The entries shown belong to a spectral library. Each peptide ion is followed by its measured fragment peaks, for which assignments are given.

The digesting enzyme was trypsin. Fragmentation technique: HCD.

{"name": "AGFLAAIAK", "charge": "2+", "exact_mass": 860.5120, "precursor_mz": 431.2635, "mz": [60.045,70.066,72.081,81.070,84.081,86.097,87.044,87.056,89.060,92.326,92.333,98.985,101.071,110.072,120.081,123.117,128.107,129.066,129.102,130.086,133.086,136.076,143.081,147.113,157.134,159.065,159.092,173.129,175.119,176.092,177.102,185.128,200.139,201.124,202.108,205.097,211.145,213.087,216.123,218.150,231.111,233.165,249.160,256.165,260.197,261.159,276.134,318.180,326.170,327.203,331.233,332.196,341.254,361.195,369.250,389.218,402.272,460.254,472.277,473.309,547.259,586.391], "intensity": [17,45,19,12,64,554,17,29,31,16,14,21,73,14,999,55,16,77,93,50,19,80,14,110,44,19,23,164,20,11,75,86,26,13,10,27,19,29,159,152,13,70,36,133,26,18,41,17,11,25,41,16,13,21,10,12,32,11,11,76,14,36], "label": ["","","","","Imm-K-NH3","Imm-L/I","","","","","","","a2","","Imm-F","","","b2","y1-H2O","y1-NH3","","","internal AA","y1","internal LA-CO","","","","","","internal GF-CO","internal LA","y2-H2O","y2-NH3","","internal GF","","","","y2","","internal FL-CO","","internal LAA","","internal FL","b3","internal GFL","","internal AAIA","y3","internal FLA","","","internal LAAI","b4","y4","b5","","y5","","y6"]}
Confidence: 99%

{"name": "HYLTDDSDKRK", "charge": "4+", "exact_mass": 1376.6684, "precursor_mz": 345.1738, "mz": [110.072,129.102,130.086,136.076,138.066,143.071,147.113,157.061,171.076,175.071,175.119,185.056,189.087,193.613,199.071,203.066,207.644,216.158,217.082,228.113,231.061,235.131,249.129,253.140,268.177,270.650,273.134,273.671,285.203,286.186,290.160,299.669,300.084,301.129,303.214,308.182,308.677,310.654,317.187,318.156,357.182,365.695,366.191,368.166,374.701,378.193,396.203,414.212,414.282,414.698,418.239,423.209,431.309,432.214,473.732,482.738,487.262,497.250,505.273,546.336,620.298,633.368,735.321,748.398], "intensity": [483,246,65,90,44,46,63,56,64,87,75,231,41,280,36,181,130,138,41,110,127,32,57,64,46,43,577,52,43,79,33,41,35,999,383,113,79,60,380,113,53,99,88,65,293,37,860,261,37,46,48,111,359,273,36,39,32,111,91,110,56,148,47,58], "label": ["Imm-H","y1-H2O","y1-NH3","Imm-Y","","","y1","","","internal DS-CO","","internal DS-H2O","internal TD-CO","","internal TD-H2O","internal DS","y3-NH3^2","y3^2","internal TD","","internal DD","","b4-H2O^2","","","","a2","y4^2","y2-H2O","y2-NH3","","","","b2","y2","y5-H2O^2","y5-NH3^2","","y5^2","","","y6-H2O^2","y6-NH3^2","","y6^2","","b3-H2O","b3","y3-NH3","","","y7-H2O^2","y3","y7^2","y8-H2O^2","y8^2","internal SDKR","b4-H2O","","y4","","y5","","y6"]}
Confidence: 99%